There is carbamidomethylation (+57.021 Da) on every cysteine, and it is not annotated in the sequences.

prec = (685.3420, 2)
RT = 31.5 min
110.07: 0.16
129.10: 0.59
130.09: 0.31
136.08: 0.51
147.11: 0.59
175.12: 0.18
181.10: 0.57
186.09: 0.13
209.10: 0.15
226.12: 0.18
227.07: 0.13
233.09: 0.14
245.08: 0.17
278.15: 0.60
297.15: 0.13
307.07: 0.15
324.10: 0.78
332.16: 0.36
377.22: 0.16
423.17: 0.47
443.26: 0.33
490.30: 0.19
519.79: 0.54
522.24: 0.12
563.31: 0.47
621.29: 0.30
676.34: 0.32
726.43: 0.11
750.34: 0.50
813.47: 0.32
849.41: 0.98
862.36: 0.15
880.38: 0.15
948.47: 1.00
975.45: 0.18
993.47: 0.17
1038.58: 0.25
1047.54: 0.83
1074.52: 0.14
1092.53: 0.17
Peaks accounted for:
* 147.11 = y1
* 278.15 = y2
* 377.22 = y3
* 490.30 = y4
* 726.43 = y6
* 813.47 = y7
* 1038.58 = y9
* 519.79 = y9 2+
* 563.31 = y10 2+
* 245.08 = b2
* 880.38 = b8
* 993.47 = b9
* 1092.53 = b10
* 129.10 = y1-H2O
* 130.09 = y1-NH3
* 227.07 = b2-H2O
* 862.36 = b8-H2O
* 975.45 = b9-H2O
* 1074.52 = b10-H2O
* 676.34 = precursor-H2O 2+
* 110.07 = H immonium
Call: EDSPQSHVLVMK, probability 0.99
Modified residues: none
Calculated mass: 1368.6708 Da
Error: -1.0 ppm
Matched intensity: 43%
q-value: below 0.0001
Source protein: Sodium/potassium-transporting ATPase subunit alpha-2 (Atp1a2, Q6PIE5)
Protein positions: 494-505
Organism: Mus musculus
Precursor neutral mass: 1368.669 Da
Residues whose order the peaks leave open: E1-D2, P4-Q5, H7-V8
Likely co-fragmented peptide: YCVVVENSTGSR/2 at m/z 685.82, with y1 175.12, b2 324.10, b3 423.17, b4 522.24, y6 621.29, y7 750.34, y8 849.41, y9 948.47, y10 1047.54

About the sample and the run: organism=Mus musculus. The peptides come from proteins digested with trypsin. The peptide ions were fragmented by HCD; the mass spectrometer was Q Exactive HF.